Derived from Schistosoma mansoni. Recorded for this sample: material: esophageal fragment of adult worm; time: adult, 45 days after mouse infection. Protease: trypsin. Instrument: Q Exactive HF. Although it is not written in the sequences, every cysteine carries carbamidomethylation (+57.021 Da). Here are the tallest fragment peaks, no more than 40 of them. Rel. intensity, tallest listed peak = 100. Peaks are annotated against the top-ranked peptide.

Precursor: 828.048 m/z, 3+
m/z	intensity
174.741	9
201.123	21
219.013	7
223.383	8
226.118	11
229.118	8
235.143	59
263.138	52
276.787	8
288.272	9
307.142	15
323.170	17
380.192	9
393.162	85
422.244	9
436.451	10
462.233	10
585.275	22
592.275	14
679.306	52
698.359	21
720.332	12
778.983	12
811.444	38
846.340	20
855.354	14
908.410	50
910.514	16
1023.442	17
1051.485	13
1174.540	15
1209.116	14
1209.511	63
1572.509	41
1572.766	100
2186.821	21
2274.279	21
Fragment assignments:
| m/z | ion |
|---|---|
| 307.142 | y2+ +CK |
| 592.275 | y5+ +GDL |
| 679.306 | y6+ +S |
| 908.410 | y8+ +TQ |
| 1023.442 | y9+ +D |
| 1209.511 | y10+ +W |
| 263.138 | b2+ +YV |
| 1174.540 | b12+ |
| 235.143 | a2+ |
| 323.170 | PPQ internal |
| 380.192 | GPPQ internal |
Plausible peptides:
  YVVTGSGMGPPQVWDTQSGDLCK | 0.90
Formula: C107H164N28O36S2
Calculated monoisotopic mass: 2481.1304 Da
Matched intensity: 39%
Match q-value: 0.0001